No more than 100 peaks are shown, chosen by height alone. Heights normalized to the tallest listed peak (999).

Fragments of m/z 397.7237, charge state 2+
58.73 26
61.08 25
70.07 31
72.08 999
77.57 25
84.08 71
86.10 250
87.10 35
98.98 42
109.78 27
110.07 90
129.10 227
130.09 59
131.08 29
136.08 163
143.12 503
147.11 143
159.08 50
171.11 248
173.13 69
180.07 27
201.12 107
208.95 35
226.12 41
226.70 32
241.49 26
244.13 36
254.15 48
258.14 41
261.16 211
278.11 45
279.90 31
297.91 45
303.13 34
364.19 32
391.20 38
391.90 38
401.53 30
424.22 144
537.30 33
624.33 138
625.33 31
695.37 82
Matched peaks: y1 +K 147.11 | y2 +N 261.16 | y3 +Y 424.22 | y4 +L 537.30 | y5 +S 624.33 | y6 +A 695.37 | b2 +VA 171.11 | b3 +S 258.14 | y1-18 129.10 | y1-17 130.09 | y2-17 244.13 | a2 143.12 | internal-AS-28 131.08 | internal-AS 159.08 | internal-SL-28 173.13 | internal-SL 201.12 | internal-YN 278.11 | internal-SLY 364.19 | internal-LYN 391.20 | immonium V 72.08 | immonium K-17 84.08 | immonium L/I 86.10 | immonium Y 136.08 | immonium L/I M+1 87.10 | y5 M+1 625.33
Putative peptide: VASLYNK 99%
Elemental formula: C36H59N9O11 | Share of listed intensity explained: 85% | Bond coverage: 6 of 6 | Measured neutral mass: 793.433 Da

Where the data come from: The sample is from Aspergillus brasiliensis CBS 101740. The sample: strain: CBS 101740; material: conidia; treatment: pulsed light; dose: 1.24 J/cm2. Proteolytic enzyme: trypsin. For these measurements the instrument was Q Exactive HF.